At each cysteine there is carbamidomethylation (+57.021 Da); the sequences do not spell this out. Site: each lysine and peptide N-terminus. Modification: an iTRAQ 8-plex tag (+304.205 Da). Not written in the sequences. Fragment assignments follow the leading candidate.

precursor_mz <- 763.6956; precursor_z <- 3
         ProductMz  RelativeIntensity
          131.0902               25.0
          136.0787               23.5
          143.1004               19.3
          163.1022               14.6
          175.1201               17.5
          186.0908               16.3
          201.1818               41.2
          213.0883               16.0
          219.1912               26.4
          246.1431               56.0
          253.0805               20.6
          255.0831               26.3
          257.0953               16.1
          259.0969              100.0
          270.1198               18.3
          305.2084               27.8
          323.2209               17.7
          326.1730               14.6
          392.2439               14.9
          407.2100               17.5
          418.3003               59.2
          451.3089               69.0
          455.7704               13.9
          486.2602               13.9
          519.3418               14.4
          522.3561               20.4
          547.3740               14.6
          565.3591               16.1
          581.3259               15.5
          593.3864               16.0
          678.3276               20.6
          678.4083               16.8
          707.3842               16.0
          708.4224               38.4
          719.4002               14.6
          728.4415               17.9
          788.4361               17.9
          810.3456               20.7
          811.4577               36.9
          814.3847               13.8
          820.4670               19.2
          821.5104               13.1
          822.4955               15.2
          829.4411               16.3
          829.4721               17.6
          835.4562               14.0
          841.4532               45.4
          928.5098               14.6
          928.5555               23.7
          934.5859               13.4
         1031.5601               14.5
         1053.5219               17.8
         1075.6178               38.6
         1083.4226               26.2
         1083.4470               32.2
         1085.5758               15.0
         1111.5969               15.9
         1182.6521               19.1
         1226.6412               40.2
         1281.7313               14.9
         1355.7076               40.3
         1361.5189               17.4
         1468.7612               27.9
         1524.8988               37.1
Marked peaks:
175.12	y1
407.21	y3
810.35	y7
1083.45	y10
418.30	b1
565.36	b2
728.44	b3
829.47	b4
928.56	b5
1075.62	b6
811.46	b4-18
136.08	imm. Y
Hits:
1. IFYTVFMGSENSSDMTR (confident)
Mods: only the fixed ones; Molecular formula: C93[13C]7H153N24[15N]O32S2; Calculated mass: 2288.0760 Da; Error: -4.8 ppm; Matched intensity: 21%; Backbone bonds with an ion: 10 of 16; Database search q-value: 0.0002; Neutral mass: 2288.065 Da

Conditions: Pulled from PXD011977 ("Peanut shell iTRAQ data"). In terms of species, the sample is from Arachis hypogaea. Sample details: run type: fraction series; material: shell; extract: high-pH reversed-phase peptide fraction; itraq channels: mixed treatment conditions. Proteins were subjected to digestion with trypsin. Mass spectrometer used: TripleTOF 5600.